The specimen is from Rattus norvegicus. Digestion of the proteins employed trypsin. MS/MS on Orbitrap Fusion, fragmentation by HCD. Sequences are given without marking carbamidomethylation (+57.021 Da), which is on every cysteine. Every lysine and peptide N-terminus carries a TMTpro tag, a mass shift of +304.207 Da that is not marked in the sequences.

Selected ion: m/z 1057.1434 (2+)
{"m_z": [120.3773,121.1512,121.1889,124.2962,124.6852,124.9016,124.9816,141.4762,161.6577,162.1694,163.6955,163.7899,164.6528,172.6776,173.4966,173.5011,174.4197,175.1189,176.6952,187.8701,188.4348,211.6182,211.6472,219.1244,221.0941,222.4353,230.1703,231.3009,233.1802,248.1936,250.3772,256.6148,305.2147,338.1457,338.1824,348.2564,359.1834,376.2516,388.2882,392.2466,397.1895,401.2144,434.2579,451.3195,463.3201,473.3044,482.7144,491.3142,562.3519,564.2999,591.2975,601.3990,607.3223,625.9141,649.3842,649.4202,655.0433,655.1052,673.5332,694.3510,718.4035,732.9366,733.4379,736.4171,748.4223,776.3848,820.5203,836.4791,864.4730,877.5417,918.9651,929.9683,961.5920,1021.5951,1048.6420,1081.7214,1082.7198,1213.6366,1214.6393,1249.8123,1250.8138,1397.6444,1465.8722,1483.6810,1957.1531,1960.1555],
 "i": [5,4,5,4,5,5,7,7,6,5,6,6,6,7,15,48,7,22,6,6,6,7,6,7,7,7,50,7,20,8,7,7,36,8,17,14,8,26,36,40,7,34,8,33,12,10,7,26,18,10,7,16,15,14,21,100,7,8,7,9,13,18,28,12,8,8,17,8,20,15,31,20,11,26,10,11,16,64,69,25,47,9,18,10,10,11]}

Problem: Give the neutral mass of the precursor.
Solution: Evaluating 2 × (m/z − 1.00728) gives 2112.272 Da.

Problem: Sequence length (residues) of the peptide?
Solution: Its length is 12 residues.

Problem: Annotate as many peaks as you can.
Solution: intact tag 305.2147, b1 392.2466, y1 451.3195, a2 463.3201, b2-H2O 473.3044, b2 491.3142, b3 562.3519, int PAK 601.3990, b4 649.3842, y3 649.4202, b5-H2O 718.4035, b9++ 732.9366, b9++ M+1 733.4379, b5 736.4171, a6 836.4791, b6 864.4730, y4 1081.7214, y6 1249.8123

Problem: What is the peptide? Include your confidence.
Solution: SVASSQPAKPTK
Reliability: 0.99